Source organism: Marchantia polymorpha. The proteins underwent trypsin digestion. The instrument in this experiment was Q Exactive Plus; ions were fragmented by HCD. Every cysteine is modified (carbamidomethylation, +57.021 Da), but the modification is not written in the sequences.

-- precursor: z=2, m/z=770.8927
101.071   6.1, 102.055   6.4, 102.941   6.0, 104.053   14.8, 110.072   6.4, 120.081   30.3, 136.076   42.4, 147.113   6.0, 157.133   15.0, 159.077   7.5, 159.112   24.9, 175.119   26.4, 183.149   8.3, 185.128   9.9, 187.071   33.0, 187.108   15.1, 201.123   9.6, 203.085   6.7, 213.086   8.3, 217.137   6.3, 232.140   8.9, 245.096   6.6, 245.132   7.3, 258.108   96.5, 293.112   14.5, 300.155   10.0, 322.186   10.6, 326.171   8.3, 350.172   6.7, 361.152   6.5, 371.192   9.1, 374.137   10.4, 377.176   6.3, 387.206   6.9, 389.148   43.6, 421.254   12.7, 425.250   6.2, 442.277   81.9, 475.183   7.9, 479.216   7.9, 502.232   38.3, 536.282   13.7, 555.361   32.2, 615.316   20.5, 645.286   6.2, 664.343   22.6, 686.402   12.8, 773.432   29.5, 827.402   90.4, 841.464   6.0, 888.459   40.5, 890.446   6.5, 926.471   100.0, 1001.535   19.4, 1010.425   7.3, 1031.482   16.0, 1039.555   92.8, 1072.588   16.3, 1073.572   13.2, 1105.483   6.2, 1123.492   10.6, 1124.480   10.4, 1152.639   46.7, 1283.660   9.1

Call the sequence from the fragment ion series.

The neutral mass of the precursor (m/z 770.8927, 2+) is 1539.771 Da.

y series (read from the C-terminus; start 19.018, water plus a proton):
y1 175.119: +156.101 = R
y2 322.186: +147.067 = F
y3 421.254: +99.068 = V
y4 536.282: +115.028 = D
y5 664.343: +128.061 = Q
y6 827.402: +163.059 = Y
y7 926.471: +99.069 = V
y8 1039.555: +113.084 = L/I
y9 1152.639: +113.084 = L/I
Between the last y ion and the whole peptide (MH+): 388.14 = a stretch that the mass alone does not identify

b series | from N-terminus | start H+ (1.007):
b ion 187.071: +186.064 = a mass that would fit W, or A + D, or E + G
b ion 258.108: +71.037 = A
b ion 389.148: +131.040 = M
b ion 502.232: +113.084 = L/I
b ion 615.316: +113.084 = L/I

These steps get as far as [gap 186.064]AMLLVYQDVFR, leaving the gaps open. L is written for L/I.

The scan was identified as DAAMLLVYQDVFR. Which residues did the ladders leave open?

186.064: DA, 186.064 by calculation
Total: 1539.776 Da calculated, 1539.771 Da from the precursor.

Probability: 99%
Fragment ions: 101.07 (imm(Q)), 104.05 (imm(M)), 120.08 (imm(F)), 136.08 (imm(Y)), 159.08 (a_2+), 175.12 (y_1+), 187.07 (b_2+), 203.09 (int(AM)), 217.14 (int(ML-CO)), 245.13 (int(ML)), 258.11 (b_3+), 322.19 (y_2+), 361.15 (a_4+), 387.21 (int(AAML)), 389.15 (b_4+), 421.25 (y_3+), 502.23 (b_5+), 536.28 (y_4+), 615.32 (b_6+), 664.34 (y_5+), 827.40 (y_6+), 926.47 (y_7+), 1039.56 (y_8+), 1152.64 (y_9+)